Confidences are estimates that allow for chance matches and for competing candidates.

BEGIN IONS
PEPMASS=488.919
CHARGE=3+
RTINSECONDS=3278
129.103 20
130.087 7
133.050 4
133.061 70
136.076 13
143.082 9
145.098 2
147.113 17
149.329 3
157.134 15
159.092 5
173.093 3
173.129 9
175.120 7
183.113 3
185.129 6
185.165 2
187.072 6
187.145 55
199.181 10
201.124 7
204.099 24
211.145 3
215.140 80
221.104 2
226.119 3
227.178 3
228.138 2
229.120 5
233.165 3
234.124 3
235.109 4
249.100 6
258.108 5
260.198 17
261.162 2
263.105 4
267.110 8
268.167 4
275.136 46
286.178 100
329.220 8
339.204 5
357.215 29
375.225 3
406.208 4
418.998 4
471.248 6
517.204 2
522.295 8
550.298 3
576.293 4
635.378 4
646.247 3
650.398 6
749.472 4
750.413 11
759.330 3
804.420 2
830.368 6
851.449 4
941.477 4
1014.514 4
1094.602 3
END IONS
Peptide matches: {"ALEHYTDIFDIK": "firm"}
Theoretical neutral mass: 1463.7296 Da | Share of listed intensity explained: 37% | Observed mass: 1463.735 Da
Fragment matches: y1-H2O (129.103), y1-NH3 (130.087), imm. Y (136.076), y1 (147.113), a2 (157.134), b2 (185.129), b4 2+ (226.119), y2 (260.198), a3 (286.178), y3-H2O (357.215), y3 (375.225), int. HYTD (517.204), y4 (522.295), y9 2+ (576.293), y5 (635.378), y6 (750.413), b7 (830.368), y7 (851.449), y8 (1014.514)

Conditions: The sample: organism: Pseudodiploria clivosa; material: coral nubbin (tissue with skeleton). The proteins were cleaved with trypsin. Measurements were performed with Orbitrap Fusion Lumos as the instrument.